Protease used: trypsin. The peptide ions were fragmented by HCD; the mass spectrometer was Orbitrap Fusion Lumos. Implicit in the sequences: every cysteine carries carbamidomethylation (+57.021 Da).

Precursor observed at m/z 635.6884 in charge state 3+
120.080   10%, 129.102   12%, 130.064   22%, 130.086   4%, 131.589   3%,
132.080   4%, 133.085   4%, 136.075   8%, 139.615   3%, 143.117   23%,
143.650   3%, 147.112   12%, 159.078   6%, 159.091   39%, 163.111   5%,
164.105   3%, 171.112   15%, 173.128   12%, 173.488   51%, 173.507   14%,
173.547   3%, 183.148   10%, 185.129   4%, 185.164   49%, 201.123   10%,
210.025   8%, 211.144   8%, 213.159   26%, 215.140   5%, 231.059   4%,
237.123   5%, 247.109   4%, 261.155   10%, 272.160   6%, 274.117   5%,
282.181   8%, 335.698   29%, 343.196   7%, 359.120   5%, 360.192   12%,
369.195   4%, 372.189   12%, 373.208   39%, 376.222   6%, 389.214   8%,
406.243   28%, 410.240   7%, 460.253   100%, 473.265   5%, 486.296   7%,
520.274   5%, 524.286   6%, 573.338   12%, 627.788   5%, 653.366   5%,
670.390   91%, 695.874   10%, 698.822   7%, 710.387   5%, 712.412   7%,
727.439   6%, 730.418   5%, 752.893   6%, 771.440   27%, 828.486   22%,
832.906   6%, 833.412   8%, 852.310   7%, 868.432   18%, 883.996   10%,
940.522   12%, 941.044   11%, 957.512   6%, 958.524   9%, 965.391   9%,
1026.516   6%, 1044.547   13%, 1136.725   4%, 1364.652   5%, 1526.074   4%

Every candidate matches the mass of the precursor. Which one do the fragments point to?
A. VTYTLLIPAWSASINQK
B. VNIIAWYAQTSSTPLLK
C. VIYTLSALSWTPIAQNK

Answer: C
Looking at matched b and y ions, we get 4 for A, 1 for B and 12 for C.

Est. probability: 0.99
Peaks accounted for: 129.10 [y(1)-H2O]; 130.09 [y(1)-NH3]; 136.08 [Imm-Y]; 147.11 [y(1)]; 159.08 [internal SA]; 159.09 [Imm-W]; 173.13 [internal LS-CO]; 183.15 [internal PI-CO]; 185.13 [internal AL]; 185.16 [a(2)]; 201.12 [internal LS]; 211.14 [internal PI]; 213.16 [b(2)]; 215.14 [internal TL]; 261.16 [y(2)]; 272.16 [internal LSA]; 274.12 [internal SW]; 282.18 [internal PIA]; 335.70 [y(6)++]; 372.19 [y(3)-NH3]; 373.21 [internal TLSA]; 376.22 [b(3)]; 389.21 [y(3)]; 410.24 [internal PIAQ]; 460.25 [y(4)]; 573.34 [y(5)]; 653.37 [y(6)-NH3]; 670.39 [y(6)]; 730.42 [b(7)-H2O]; 771.44 [y(7)]; 957.51 [y(8)]; 1044.55 [y(9)]